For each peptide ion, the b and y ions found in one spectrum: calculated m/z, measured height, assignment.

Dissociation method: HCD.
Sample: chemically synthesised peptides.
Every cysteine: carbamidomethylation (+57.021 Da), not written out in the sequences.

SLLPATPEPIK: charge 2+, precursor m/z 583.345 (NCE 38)
201.123  100 b(2)+; 852.483  94 y(8)+; 357.250  90 y(3)+; 583.345  77 y(5)+; 684.393  34 y(6)+; 755.430  30 y(7)+; 426.745  29 y(8)++; 147.113  19 y(1)+; 965.567  6 y(9)+; 260.197  5 y(2)+
314.207  5 b(3)+; 486.292  5 y(4)+; 292.176  3 y(5)++; 483.287  1 y(9)++; 342.700  1 y(6)++

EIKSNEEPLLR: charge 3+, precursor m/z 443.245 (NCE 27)
498.340  100 y(4)+; 249.674  29 y(4)++; 175.119  16 y(1)+; 401.287  11 y(3)+; 288.203  10 y(2)+; 627.382  8 y(5)+; 701.346  6 b(6)+; 756.425  2 y(6)+; 543.301  2 y(9)++; 830.389  2 b(7)+
599.843  1 y(10)++; 243.134  1 b(2)+

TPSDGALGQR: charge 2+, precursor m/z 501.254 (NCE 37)
803.401  100 y(8)+; 601.342  62 y(6)+; 716.369  43 y(7)+; 450.730  28 y(9)++; 473.283  21 y(4)+; 360.199  19 y(3)+; 199.108  16 b(2)+; 175.119  11 y(1)+; 900.453  10 y(9)+; 544.320  9 y(5)+
286.140  4 b(3)+; 401.167  2 b(4)+; 699.331  2 b(8)+; 303.178  2 y(2)+; 458.188  1 b(5)+

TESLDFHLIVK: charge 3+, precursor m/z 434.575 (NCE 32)
147.113  100 y(1)+; 871.504  84 y(7)+; 246.181  70 y(2)+; 231.098  69 b(2)+; 609.408  43 y(5)+; 472.349  41 y(4)+; 756.477  39 y(6)+; 378.742  37 y(6)++; 436.255  36 y(7)++; 359.265  26 y(3)+
305.208  25 y(5)++; 536.313  24 y(9)++; 492.797  23 y(8)++; 984.588  6 y(8)+; 318.130  5 b(3)+; 693.309  4 b(6)+; 830.368  3 b(7)+; 546.241  2 b(5)+; 415.688  2 b(7)++

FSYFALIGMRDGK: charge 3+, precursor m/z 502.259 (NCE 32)
663.324  100 y(6)+; 776.408  65 y(7)+; 960.530  36 y(9)+; 889.492  31 y(8)+; 554.303  28 y(10)++; 235.108  23 b(2)+; 480.768  21 y(9)++; 204.134  19 y(2)+; 398.171  18 b(3)+; 679.350  14 y(12)++
635.834  12 y(11)++; 445.250  11 y(8)++; 1107.598  10 y(10)+; 388.708  9 y(7)++; 606.303  7 y(5)+; 147.113  7 y(1)+; 475.262  5 y(4)+; 319.161  2 y(3)+

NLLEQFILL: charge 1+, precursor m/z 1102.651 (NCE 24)
858.472  100 b(7)+; 745.388  82 b(6)+; 971.556  71 b(8)+; 598.320  15 b(5)+; 470.261  12 b(4)+; 633.397  11 y(5)+; 341.218  6 b(3)+; 228.134  4 b(2)+

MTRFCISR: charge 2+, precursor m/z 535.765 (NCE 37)
536.265  100 b(4)+; 175.119  36 y(1)+; 535.266  31 y(4)+; 682.334  26 y(5)+; 696.296  13 b(5)+; 896.412  5 b(7)+; 809.380  4 b(6)+; 389.197  4 b(3)+; 262.151  3 y(2)+; 233.095  3 b(2)+
348.651  3 b(5)++; 375.235  3 y(3)+

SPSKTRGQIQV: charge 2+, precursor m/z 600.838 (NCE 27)
542.299  100 b(10)++; 955.532  50 b(9)+; 801.458  30 y(7)+; 246.145  25 y(2)+; 557.322  24 y(10)++; 1016.585  24 y(9)+; 508.796  23 y(9)++; 185.092  20 b(2)+; 478.270  19 b(9)++; 842.448  13 b(8)+